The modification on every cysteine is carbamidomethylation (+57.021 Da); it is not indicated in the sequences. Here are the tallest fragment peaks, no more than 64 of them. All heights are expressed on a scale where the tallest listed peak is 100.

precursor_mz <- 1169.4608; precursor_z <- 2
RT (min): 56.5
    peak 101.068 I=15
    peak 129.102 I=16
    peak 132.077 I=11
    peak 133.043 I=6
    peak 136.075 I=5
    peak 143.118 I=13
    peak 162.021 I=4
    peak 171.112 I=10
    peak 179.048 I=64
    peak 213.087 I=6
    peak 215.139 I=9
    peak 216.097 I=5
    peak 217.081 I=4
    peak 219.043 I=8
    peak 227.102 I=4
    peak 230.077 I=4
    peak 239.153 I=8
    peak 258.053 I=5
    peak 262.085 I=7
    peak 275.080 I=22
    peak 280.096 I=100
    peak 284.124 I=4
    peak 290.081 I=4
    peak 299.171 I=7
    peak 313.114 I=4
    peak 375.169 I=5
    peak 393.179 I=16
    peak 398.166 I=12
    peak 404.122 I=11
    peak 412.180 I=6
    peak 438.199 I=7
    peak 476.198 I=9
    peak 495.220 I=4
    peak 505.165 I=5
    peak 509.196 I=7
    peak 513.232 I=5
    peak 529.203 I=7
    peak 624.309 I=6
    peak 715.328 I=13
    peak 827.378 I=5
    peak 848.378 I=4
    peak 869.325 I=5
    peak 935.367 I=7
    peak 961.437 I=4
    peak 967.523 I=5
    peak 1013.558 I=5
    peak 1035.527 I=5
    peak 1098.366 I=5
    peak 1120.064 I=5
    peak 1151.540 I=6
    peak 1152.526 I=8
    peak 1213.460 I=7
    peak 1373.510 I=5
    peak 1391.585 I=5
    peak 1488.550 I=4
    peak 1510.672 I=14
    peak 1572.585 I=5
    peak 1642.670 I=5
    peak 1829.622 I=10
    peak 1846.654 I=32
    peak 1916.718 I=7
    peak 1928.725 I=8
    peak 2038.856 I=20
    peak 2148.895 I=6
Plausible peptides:
  NCETEDYGEKFDENDVITC	99%
Modifications: only the fixed ones
Elemental formula: C95H140N24O41S2
Error: +0.9 ppm
Bonds covered: 9 of 18
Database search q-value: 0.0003
Measured neutral mass: 2336.907 Da
Peaks accounted for: 133.043 = imm(C(cam)), 136.075 = imm(Y), 179.048 = y1, 215.139 = internal IT, 230.077 = internal ND, 258.053 = b2-NH3, 262.085 = y2-H2O, 275.080 = b2, 280.096 = y2, 290.081 = internal CE, 375.169 = y3-H2O, 393.179 = y3, 404.122 = b3, 505.165 = b4, 1098.366 = b9, 1488.550 = b12, 1829.622 = b15-NH3, 1846.654 = b15

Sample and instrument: Species of origin: Mus musculus. No protease was added before measurement. Mass spectrometer: Q Exactive.